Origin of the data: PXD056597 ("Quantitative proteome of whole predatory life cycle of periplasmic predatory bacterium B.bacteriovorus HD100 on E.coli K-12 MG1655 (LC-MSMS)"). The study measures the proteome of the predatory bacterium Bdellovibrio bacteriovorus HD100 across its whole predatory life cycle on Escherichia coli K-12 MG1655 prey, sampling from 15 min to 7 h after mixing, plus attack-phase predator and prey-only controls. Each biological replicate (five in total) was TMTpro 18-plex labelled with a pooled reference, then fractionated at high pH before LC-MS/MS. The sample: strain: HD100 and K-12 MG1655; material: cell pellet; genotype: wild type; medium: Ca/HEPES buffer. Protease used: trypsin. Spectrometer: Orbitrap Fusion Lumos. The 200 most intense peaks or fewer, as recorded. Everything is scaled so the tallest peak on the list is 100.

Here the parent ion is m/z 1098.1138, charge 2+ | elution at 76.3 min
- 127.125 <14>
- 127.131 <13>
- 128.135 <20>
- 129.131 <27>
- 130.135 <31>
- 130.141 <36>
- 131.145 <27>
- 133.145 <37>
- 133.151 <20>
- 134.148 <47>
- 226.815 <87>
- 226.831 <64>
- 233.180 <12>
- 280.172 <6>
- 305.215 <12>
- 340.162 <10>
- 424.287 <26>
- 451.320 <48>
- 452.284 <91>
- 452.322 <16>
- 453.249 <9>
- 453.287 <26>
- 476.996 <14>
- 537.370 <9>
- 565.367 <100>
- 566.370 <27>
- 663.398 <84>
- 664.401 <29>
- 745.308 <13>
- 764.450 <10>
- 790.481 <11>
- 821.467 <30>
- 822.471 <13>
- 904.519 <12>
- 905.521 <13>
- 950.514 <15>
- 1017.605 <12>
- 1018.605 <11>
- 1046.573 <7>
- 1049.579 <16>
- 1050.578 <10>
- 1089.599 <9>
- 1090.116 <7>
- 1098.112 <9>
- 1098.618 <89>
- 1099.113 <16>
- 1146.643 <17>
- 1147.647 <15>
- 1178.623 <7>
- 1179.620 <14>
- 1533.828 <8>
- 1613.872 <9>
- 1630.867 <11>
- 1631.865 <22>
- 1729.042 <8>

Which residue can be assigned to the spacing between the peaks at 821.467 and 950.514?
A residue mass of 129.043, that of glutamate (E), matches the observed gap of 129.047.

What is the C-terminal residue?
Lysine, i.e. K.

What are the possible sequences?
{"[TMTpro]-FLPQNIEVEGTPDK[TMTpro]": 0.99}

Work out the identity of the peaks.
451.320 (y1+); 663.398 (y3+); 764.450 (y4+); 821.467 (y5+); 950.514 (y6+); 1049.579 (y7+); 1178.623 (y8+); 1533.828 (y11+); 1630.867 (y12+); 452.284 (b1+); 565.367 (b2+); 790.481 (b4+); 904.519 (b5+); 1017.605 (b6+); 1146.643 (b7+); 424.287 (a1+); 537.370 (a2+); 1089.599 (precursor-NH3++); 1098.112 (precursor++); 340.162 (internal PQN); 453.249 (internal LPQN); 305.215 (whole tag); 127.125 (tag reporter); 127.131 (tag reporter); 128.135 (tag reporter); 129.131 (tag reporter); 130.135 (tag reporter); 130.141 (tag reporter); 131.145 (tag reporter); 133.145 (tag reporter); 133.151 (tag reporter); 134.148 (tag reporter); 452.322 (y1+ isotope); 453.287 (b1+ isotope); 566.370 (b2+ isotope); 664.401 (y3+ isotope); 822.471 (y5+ isotope); 905.521 (b5+ isotope); 1018.605 (b6+ isotope); 1050.578 (y7+ isotope); 1147.647 (b7+ isotope); 1631.865 (y12+ isotope)